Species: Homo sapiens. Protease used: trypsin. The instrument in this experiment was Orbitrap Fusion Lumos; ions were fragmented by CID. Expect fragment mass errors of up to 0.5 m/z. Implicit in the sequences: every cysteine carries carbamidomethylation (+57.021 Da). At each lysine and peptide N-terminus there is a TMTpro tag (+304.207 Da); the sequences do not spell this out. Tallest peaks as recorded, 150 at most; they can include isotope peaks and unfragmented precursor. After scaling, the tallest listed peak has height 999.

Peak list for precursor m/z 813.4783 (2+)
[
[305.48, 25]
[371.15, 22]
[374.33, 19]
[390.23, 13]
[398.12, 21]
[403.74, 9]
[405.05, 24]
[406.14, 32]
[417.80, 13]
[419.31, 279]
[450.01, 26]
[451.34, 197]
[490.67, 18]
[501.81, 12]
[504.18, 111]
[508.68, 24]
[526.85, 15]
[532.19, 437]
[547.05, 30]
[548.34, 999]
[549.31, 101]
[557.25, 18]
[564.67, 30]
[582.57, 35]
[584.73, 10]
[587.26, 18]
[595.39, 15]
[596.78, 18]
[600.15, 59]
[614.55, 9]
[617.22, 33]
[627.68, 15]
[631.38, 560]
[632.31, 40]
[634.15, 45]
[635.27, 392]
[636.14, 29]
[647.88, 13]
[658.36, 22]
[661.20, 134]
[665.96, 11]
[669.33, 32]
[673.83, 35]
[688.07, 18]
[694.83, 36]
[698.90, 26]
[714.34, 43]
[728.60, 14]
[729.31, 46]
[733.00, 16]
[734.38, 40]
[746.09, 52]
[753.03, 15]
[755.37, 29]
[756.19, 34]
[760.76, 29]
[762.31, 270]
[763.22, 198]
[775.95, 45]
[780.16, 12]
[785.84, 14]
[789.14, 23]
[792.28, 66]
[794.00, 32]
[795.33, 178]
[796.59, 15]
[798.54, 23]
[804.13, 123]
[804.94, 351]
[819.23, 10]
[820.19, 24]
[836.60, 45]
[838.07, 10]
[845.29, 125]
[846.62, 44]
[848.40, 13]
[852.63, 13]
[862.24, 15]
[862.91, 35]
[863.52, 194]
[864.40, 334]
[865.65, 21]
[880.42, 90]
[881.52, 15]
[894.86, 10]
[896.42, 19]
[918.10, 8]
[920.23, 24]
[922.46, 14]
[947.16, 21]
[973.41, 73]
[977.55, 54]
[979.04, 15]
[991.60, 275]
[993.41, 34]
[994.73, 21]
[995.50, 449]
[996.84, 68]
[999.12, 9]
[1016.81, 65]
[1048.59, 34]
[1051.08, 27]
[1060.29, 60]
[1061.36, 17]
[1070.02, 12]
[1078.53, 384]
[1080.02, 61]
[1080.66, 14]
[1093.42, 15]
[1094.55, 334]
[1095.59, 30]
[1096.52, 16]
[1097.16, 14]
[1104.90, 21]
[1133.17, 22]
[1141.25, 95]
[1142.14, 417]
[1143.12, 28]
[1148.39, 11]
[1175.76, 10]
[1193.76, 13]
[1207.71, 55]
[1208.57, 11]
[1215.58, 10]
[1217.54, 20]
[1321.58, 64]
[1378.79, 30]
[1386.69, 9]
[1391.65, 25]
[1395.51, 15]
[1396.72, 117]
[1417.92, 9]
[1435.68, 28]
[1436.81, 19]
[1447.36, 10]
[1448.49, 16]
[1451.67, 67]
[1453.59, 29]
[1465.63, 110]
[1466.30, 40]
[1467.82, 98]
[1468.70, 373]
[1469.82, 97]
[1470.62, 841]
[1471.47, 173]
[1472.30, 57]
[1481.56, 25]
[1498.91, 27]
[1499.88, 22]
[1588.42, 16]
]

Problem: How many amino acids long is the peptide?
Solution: 9 residues.

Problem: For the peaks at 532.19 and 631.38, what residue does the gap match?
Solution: Delta = 99.19; match: valine (V) (residue mass 99.07).

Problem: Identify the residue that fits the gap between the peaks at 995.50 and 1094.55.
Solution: The two peaks differ by 99.05; this matches valine (V), residue mass 99.07.

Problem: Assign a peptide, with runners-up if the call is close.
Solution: NIVMTQSPK
Confidence: 0.99

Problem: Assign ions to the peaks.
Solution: 548.34 y2, 631.38 b3, 995.50 y6, 532.19 b2, 635.27 y3, 1078.53 b7, 864.40 y5, 1094.55 y7, 419.31 b1, 991.60 b6, 762.31 b4, 451.34 y1, 863.52 b5, 845.29 b5-H2O, 804.13 parent-H2O++, 504.18 a2, 549.31 y2 iso1, 973.41 b6-H2O, 1207.71 y8, 977.55 y6-H2O, 632.31 b3 iso1, 1095.59 y7 iso1, 636.14 y3 iso1, 1208.57 y8 iso1